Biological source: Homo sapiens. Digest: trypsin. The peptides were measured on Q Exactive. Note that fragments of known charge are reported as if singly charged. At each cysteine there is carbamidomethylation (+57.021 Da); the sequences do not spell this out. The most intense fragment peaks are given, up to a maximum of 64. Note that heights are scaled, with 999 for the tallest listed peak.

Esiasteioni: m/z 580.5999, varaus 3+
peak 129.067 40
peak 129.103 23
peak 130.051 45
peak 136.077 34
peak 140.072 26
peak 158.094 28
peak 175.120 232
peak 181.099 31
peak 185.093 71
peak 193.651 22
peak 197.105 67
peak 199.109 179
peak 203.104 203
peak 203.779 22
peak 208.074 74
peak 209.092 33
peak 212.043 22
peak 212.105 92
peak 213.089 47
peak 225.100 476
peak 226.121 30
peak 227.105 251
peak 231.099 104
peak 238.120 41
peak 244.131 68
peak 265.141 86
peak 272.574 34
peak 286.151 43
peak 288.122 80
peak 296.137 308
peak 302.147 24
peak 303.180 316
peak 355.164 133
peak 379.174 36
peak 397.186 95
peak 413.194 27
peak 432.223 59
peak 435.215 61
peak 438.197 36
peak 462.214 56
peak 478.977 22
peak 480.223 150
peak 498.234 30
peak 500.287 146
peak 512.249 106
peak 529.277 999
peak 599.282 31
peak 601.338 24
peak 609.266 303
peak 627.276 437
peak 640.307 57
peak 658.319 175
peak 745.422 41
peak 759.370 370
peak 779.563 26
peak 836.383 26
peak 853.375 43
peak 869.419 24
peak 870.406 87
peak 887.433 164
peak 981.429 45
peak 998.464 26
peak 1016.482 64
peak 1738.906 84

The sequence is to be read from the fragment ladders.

The uncharged mass of the precursor at m/z 580.5999 (3+) is 1738.778 Da.

y ladder (C-terminus first), start = water + proton (19.018):
y1 175.120: +156.102 = R
y2 303.180: +128.060 = Q
y3 432.223: +129.043 = E
y4 529.277: +97.054 = P
y5 658.319: +129.042 = E
y6 759.370: +101.051 = T
y7 887.433: +128.063 = Q
y8 1016.482: +129.049 = E
Last y ion to whole peptide (MH+): 723.30 = residues left unassigned

In the b series, reading runs from the N-terminus and begins at a proton (1.007):
b2 225.100: +224.093 = a gap (could be H + S, in either order)
b3 296.137: +71.037 = A
b4 397.186: +101.049 = T
b5 498.234: +101.048 = T
b6 627.276: +129.042 = E
b8 853.375: +226.099 = a gap (could be E + P, in either order)
b9 981.429: +128.054 = Q

Joining the ladders at b 627.276 and y 1016.482: 97.03 = P

Result: <224.093>ATTEPEQTEPEQR, incomplete where a mass is shown.

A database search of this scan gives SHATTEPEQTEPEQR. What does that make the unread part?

SH accounts for the 224.093 gap (calc. 224.091).
Peptide mass: 1738.776 Da (calculated).

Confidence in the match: 0.99
Explained peaks: 158.094: y1-NH3, 175.120: y1, 185.093: internal TT-H2O, 197.105: a2, 199.109: internal EP-CO, 203.104: internal TT, 209.092: internal EP-H2O, 213.089: internal TE-H2O, 225.100: b2, 227.105: internal EP, 231.099: internal TE, 265.141: y4 2+, 286.151: y2-NH3, 296.137: b3, 303.180: y2, 355.164: internal PEQ, 379.174: b4-H2O, 397.186: b4, 432.223: y3, 435.215: y7-H2O 2+, 480.223: b5-H2O, 498.234: b5, 512.249: y4-NH3, 529.277: y4, 599.282: a6, 609.266: b6-H2O, 627.276: b6, 640.307: y5-H2O, 658.319: y5, 759.370: y6, 853.375: b8, 869.419: y7-H2O, 870.406: y7-NH3, 887.433: y7, 981.429: b9, 998.464: y8-H2O, 1016.482: y8